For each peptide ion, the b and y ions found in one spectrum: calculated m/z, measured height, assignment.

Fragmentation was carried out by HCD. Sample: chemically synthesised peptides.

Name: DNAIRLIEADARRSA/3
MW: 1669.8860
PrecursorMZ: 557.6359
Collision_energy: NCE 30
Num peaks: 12
230.077 14 b2
245.148 5 y4^2+
280.667 100 y5^2+
301.114 6 b3
338.180 5 y6^2+
373.699 54 y7^2+
494.762 3 y9^2+
551.304 8 y10^2+
570.299 3 b5
683.383 3 b6
925.510 10 b8
1111.574 16 b10

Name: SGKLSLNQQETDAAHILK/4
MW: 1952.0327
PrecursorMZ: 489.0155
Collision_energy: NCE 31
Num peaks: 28
145.061 17 b2
147.113 78 y1
187.144 3 y3^2+
255.674 13 y4^2+
260.197 59 y2
273.156 23 b3
291.192 7 y5^2+
293.682 3 b6^2+
326.711 38 y6^2+
333.182 3 y9^3+
350.703 41 b7^2+
373.281 40 y3
384.224 32 y7^2+
386.240 47 b4
414.732 22 b8^2+
434.748 60 y8^2+
473.272 100 b5
499.269 12 y9^2+
510.340 59 y4
563.299 9 y10^2+
581.377 62 y5
586.356 87 b6
652.414 66 y6
700.399 32 b7
767.441 67 y7
828.457 12 b8
868.489 44 y8
997.531 11 y9

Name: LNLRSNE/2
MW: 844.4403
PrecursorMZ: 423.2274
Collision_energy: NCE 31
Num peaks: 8
148.060 12 y1
228.134 17 b2
349.135 2 y3
497.319 3 b4
505.237 20 y4
584.352 2 b5
618.321 67 y5
732.363 100 y6

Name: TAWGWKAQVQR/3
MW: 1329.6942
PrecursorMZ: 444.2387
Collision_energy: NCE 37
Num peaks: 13
173.092 19 b2
175.119 20 y1
303.178 9 y2
365.222 16 y6^2+
402.246 18 y3
458.262 3 y7^2+
486.772 9 y8^2+
530.305 26 y4
579.812 2 y9^2+
601.342 100 y5
729.437 44 y6
915.516 7 y7
972.537 17 y8

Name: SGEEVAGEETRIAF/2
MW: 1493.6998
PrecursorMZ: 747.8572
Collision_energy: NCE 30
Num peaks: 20
145.061 10 b2
166.086 8 y1
237.123 6 y2
274.103 29 b3
403.146 42 b4
502.214 18 b5
506.309 4 y4
573.251 20 b6
607.356 15 y5
629.799 2 b12^2+
630.273 3 b7
736.399 14 y6
759.316 2 b8
865.441 11 y7
922.463 75 y8
993.500 100 y9
1092.568 23 y10
1145.507 7 b11
1221.611 8 y11
1258.591 4 b12

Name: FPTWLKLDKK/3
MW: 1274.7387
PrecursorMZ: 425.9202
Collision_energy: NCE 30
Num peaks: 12
147.113 26 y1
245.128 9 b2
275.208 63 y2
390.235 9 y3
465.792 19 y7^2+
503.319 24 y4
516.316 55 y8^2+
564.842 100 y9^2+
631.414 23 y5
744.498 27 y6
930.577 26 y7
1031.625 10 y8

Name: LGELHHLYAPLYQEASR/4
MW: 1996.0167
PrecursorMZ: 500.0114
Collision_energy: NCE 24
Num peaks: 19
175.119 3 y1
262.151 7 y2
295.648 7 y5^2+
333.188 26 y3
377.180 6 y6^2+
462.231 55 y4
482.248 3 y8^2+
512.605 1 b13^3+
517.775 37 b9^2+
555.619 1 b14^3+
566.301 39 b10^2+
590.289 32 y5
622.843 100 b11^2+
704.375 20 b12^2+
753.353 5 y6
768.404 4 b13^2+
963.505 3 b8
1034.542 8 b9
1244.679 1 b11

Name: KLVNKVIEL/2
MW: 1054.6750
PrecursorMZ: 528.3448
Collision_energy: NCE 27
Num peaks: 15
242.186 19 b2
261.145 37 y2
341.255 21 b3
374.229 14 y3
398.276 21 b7^2+
455.298 25 b4
462.797 93 b8^2+
583.393 21 b5
601.392 9 y5
682.461 53 b6
715.435 33 y6
795.545 100 b7
814.503 95 y7
924.588 23 b8
927.587 54 y8